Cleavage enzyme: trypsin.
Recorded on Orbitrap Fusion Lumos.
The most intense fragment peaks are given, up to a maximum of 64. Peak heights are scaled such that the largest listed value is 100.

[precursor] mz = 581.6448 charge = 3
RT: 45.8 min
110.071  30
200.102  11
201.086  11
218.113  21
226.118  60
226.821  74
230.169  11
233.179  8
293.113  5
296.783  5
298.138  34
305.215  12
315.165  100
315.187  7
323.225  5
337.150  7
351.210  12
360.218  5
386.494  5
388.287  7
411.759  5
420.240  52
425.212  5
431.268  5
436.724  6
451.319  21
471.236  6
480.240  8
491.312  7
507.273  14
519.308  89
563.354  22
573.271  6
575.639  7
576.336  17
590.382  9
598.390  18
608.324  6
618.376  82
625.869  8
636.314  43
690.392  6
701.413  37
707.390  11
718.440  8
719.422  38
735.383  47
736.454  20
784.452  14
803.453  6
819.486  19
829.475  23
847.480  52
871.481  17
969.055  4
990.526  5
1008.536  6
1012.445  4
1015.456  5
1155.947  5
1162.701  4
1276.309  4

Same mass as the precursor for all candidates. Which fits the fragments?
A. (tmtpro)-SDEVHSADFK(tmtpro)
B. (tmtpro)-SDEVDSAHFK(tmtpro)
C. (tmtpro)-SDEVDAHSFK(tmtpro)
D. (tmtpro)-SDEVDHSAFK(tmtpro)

Answer A: (tmtpro)-SDEVHSADFK(tmtpro). Number of matched b and y ions: 11 for A, 7 for B, 7 for C and 7 for D.

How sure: 98%
Peak annotations:
451.32: y1+
598.39: y2+
784.45: y4+
871.48: y5+
1008.54: y6+
507.27: b2+
636.31: b3+
735.38: b4+
436.72: b5++
480.24: b6++
573.27: b8++
990.53: y6-H2O+
471.24: b6-H2O++
608.32: a3+
707.39: a4+
575.64: precursor-H2O+++
110.07: H immonium
305.22: cleaved tag
Looks chimeric with: (tmtpro)-DVVTQPQA (2+, m/z 581.32): y2+ 218.11, y3+ 315.17, b2+ 519.31, b3+ 618.38, b4+ 719.42, b5+ 847.48